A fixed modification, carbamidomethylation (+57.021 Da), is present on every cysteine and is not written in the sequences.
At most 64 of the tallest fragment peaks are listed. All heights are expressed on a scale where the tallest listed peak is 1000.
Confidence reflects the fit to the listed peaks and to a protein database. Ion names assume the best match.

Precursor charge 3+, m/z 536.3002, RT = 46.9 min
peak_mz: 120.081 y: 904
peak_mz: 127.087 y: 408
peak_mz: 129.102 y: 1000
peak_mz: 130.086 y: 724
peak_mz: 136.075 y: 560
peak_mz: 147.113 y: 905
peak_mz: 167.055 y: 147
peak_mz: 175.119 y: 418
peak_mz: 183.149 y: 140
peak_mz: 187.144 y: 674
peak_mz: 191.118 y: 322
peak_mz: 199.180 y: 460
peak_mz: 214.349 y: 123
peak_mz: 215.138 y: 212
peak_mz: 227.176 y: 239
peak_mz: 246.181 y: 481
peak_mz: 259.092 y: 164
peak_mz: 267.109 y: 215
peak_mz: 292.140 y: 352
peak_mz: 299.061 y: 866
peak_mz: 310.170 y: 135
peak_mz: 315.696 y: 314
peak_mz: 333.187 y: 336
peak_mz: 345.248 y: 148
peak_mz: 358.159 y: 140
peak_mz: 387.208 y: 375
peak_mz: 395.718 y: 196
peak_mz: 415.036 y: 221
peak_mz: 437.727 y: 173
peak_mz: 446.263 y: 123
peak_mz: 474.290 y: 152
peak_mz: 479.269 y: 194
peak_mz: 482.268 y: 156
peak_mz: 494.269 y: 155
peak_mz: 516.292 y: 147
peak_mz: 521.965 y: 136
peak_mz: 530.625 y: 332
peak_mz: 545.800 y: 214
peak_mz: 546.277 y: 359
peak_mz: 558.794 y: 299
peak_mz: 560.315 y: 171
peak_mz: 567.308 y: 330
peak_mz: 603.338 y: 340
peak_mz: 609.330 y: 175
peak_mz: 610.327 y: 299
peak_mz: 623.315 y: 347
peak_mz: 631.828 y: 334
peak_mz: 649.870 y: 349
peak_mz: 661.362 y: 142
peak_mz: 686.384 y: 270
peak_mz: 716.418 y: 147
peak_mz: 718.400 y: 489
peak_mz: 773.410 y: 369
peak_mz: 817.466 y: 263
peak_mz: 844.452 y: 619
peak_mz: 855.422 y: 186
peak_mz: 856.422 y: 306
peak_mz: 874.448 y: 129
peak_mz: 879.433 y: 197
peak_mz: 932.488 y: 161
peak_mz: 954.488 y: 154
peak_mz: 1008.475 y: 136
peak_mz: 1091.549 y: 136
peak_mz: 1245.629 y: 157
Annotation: 147.113 y_1 +K | 246.181 y_2 +V | 345.248 y_3 +V | 474.290 y_4 +E | 603.338 y_5 +E | 716.418 y_6 +L | 817.466 y_7 +T | 932.488 y_8 +D | 649.870 y_11 2+ +RPI | 718.400 y_12 2+ +H | 479.269 y_12 3+ | 395.718 b_6 2+ | 567.308 b_9 2+ +TLE | 631.828 b_10 2+ +E | 129.102 y_1-H2O | 130.086 y_1-NH3 | 292.140 b_2-NH3 | 773.410 b_6-NH3 | 387.208 b_6-NH3 2+ | 874.448 b_7-NH3 | 437.727 b_7-NH3 2+ | 494.269 b_8-NH3 2+ | 558.794 b_9-NH3 2+ | 1245.629 b_10-NH3 | 623.315 b_10-NH3 2+ | 530.625 prec-NH3 3+ | 358.159 internal EEV | 482.268 internal RPID
Peptide call: K(carb)HRPIDTLEEVVK (confidence 50%) or (carb)-KHRPIDTLEEVVK (confidence 40%)
Protein: Malic enzyme NAD-binding domain-containing protein (DPMN_050874, A0A9D4CIQ5)

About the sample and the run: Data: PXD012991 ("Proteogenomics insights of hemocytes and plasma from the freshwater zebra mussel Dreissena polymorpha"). The sample was prepared from Dreissena polymorpha. Enzyme: trypsin. Source instrument: Q Exactive.